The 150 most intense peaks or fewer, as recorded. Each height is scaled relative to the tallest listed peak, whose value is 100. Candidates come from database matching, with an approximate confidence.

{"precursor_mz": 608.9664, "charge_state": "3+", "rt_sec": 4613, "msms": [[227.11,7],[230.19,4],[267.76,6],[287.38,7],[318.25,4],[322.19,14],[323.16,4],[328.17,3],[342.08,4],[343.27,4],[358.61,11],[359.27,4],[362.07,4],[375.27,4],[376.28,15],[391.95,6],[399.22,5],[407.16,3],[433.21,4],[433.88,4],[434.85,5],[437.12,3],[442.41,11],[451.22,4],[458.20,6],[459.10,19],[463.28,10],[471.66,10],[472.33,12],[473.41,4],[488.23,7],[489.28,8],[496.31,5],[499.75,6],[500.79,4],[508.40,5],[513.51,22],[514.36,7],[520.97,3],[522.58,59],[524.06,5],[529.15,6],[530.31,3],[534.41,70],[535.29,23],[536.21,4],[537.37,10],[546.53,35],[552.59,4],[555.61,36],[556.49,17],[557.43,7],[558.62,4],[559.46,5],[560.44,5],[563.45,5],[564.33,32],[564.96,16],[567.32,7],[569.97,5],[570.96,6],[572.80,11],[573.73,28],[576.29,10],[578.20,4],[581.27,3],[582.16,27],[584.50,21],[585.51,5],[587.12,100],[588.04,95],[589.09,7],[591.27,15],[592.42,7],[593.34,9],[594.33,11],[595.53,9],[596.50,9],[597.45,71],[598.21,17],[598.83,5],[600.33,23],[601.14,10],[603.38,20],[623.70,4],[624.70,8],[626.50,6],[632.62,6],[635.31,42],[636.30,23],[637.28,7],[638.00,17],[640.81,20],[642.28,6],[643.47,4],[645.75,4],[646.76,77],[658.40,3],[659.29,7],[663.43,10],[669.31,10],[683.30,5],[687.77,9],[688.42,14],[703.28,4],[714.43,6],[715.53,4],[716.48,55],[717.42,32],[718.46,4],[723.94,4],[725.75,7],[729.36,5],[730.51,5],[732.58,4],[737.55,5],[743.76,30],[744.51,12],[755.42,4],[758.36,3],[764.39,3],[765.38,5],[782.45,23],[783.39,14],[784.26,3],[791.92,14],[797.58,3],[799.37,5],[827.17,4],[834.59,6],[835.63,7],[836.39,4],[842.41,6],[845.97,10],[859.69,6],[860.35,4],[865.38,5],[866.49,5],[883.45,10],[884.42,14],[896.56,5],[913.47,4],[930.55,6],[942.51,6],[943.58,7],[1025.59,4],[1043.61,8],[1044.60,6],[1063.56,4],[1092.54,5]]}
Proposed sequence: (tmt)-LVNC(cam)PETFTPDM(ox)R
ID confidence: 0.99
Molecular formula: C75[13C]4H126N19[15N]O25S2; Explained intensity: 37%; Backbone bonds with an ion: 6 of 12; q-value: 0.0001; Protein's organism: Homo sapiens; Neutral mass: 1823.877 Da
Assigned peaks:
m/z 322.19: y2
m/z 442.41: b2 or y7++
m/z 513.51: b7-H2O++
m/z 522.58: b7++
m/z 534.41: y4
m/z 535.29: y4 isotope
m/z 555.61: y9++
m/z 587.12: b8-H2O++
m/z 603.38: precursor-H2O+++
m/z 635.31: y5
m/z 646.76: b9++
m/z 688.42: a4
m/z 716.48: b4
m/z 717.42: b4 isotope
m/z 743.76: b11-H2O++
m/z 782.45: y6
m/z 783.39: y6 isotope
m/z 883.45: y7
m/z 942.51: b6
m/z 1043.61: b7
m/z 1044.60: b7 isotope

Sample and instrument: The sample derives from Homo sapiens. Experimental condition: run type: fraction series; strain: Jurkat; material: cells; health: T-cell acute lymphoblastic leukemia cell line; time: 4 hours; tmt channels: vehicle (DMSO) x3, ALV1 1 µM, ALV2 1 µM; fraction: 8. Digest: trypsin. The spectra come from Orbitrap Fusion Lumos, and fragmentation was by CID. Low-resolution MS/MS; allow 0.5 m/z on fragment masses.